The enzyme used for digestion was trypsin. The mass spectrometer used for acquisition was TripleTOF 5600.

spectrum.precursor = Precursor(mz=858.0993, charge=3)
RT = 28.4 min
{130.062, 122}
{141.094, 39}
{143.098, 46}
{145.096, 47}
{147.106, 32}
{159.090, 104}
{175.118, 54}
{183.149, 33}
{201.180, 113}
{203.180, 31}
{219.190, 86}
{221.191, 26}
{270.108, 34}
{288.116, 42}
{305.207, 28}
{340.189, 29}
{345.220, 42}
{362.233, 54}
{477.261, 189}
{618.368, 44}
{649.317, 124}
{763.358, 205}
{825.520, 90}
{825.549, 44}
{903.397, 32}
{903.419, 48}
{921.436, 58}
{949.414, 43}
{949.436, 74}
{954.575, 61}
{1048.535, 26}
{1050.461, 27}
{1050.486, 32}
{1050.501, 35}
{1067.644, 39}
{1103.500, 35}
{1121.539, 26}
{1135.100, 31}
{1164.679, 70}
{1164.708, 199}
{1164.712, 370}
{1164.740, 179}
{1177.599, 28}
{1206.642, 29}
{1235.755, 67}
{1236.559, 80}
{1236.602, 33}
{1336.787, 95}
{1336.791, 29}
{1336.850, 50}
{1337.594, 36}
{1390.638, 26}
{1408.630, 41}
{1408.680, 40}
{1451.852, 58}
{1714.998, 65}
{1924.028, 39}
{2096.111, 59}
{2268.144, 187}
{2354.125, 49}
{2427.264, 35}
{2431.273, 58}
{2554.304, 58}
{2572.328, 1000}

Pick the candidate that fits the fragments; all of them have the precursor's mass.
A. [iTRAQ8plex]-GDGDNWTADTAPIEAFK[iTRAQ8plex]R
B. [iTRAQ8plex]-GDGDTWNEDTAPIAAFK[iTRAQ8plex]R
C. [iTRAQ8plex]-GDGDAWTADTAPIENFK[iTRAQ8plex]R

A, namely [iTRAQ8plex]-GDGDNWTADTAPIEAFK[iTRAQ8plex]R.

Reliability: confident, 99%
Matched peaks: 2572.328 (p), 763.358 (b5), 1164.708 (y7), 477.261 (b2), 649.317 (b4), 159.090 (immonium W), 1336.787 (y9), 825.520 (y4), 1236.559 (b9), 949.436 (b6), 1235.755 (y8), 954.575 (y5), 2096.111 (y16), 921.436 (a6), 175.118 (y1), 362.233 (b1), 618.368 (y8^2), 1408.630 (b11), 1924.028 (y14), 1067.644 (y6), 1337.594 (b10), 1103.500 (b8-18), 1050.486 (b7), 340.189 (int. PIE), 1390.638 (b11-18), 1048.535 (y16^2)